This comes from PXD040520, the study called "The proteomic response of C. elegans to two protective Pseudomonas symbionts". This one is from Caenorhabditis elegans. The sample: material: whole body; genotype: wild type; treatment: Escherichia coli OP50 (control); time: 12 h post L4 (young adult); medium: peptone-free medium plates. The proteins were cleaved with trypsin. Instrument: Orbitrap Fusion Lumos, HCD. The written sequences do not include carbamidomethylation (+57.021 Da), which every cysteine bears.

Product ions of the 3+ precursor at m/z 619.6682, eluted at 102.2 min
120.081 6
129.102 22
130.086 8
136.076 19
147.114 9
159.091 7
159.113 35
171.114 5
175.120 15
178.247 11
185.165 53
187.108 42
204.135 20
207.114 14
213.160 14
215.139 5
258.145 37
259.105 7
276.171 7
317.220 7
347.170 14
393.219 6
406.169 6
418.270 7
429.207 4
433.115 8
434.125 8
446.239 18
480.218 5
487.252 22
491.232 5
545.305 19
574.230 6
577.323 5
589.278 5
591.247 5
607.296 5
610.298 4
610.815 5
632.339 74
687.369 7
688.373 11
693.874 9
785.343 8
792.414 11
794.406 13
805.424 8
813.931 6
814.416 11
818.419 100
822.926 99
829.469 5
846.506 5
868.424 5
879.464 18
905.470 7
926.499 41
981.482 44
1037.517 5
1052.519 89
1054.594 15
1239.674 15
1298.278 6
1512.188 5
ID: VIGSNFGQKPYTFTLGK (confident)
Modifications: none | Formula: C87H133N21O24 | Backbone bonds with an ion: 11 of 16 | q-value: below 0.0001 | Protein match: peptidylprolyl isomerase (fkb-3, O16309) | Species: Caenorhabditis elegans | Order not shown by the fragments: S4-N5, G7-Q8, P10-F13
Interpreted peaks: Imm-F (120.081), y1-H2O (129.102), y1-NH3 (130.086), Imm-Y (136.076), y1 (147.114), y3++ (159.113), int(IG) (171.114), a2 (185.165), y2-NH3 (187.108), y2 (204.135), b2 (213.160), int(TL) (215.139), int(IGS) (258.145), int(GSN) (259.105), y3 (317.220), int(GSNF) (406.169), y4 (418.270), y12++ (693.874), y14++ (794.406), y15-NH3++ (814.416), y15++ (822.926), y16++ (879.464), y8 (926.499), y9 (1054.594), y11 (1239.674)